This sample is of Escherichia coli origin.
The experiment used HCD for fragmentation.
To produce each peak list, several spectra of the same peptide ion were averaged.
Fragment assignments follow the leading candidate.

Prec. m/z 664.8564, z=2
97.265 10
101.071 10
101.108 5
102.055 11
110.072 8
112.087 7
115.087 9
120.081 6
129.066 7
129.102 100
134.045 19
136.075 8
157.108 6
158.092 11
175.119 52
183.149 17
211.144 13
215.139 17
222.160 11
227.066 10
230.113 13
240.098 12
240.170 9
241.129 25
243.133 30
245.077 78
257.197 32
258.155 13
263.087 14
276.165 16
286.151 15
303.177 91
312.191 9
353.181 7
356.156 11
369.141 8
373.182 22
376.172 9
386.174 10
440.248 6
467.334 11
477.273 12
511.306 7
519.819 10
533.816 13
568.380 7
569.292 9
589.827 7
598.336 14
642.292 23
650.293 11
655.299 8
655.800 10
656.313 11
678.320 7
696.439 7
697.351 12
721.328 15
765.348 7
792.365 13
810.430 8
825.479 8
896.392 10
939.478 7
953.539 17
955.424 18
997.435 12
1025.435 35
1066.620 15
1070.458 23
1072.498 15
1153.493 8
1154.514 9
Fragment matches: 134.045 y1 | 263.087 y2 | 376.172 y3 | 257.197 b2 | 467.334 b4 | 568.380 b5 | 696.439 b6 | 825.479 b7 | 953.539 b8 | 477.273 b8(2+) | 1066.620 b9 | 533.816 b9(2+) | 598.336 b10(2+) | 245.077 y2-18 | 240.170 b2-17 | 589.827 b10-17(2+) | 101.108 a1 | 312.191 int(PLT) | 440.248 int(PLTQ) | 569.292 int(PLTQE) | 697.351 int(PLTQEQ) | 101.071 immonium Q | 102.055 immonium E
Assignment: KKPLTQEQLED
Certainty: 99%
Modified residues: none | Theoretical neutral mass: 1327.6983 Da | Intensity explained: 29% | Bonds covered: 8 of 10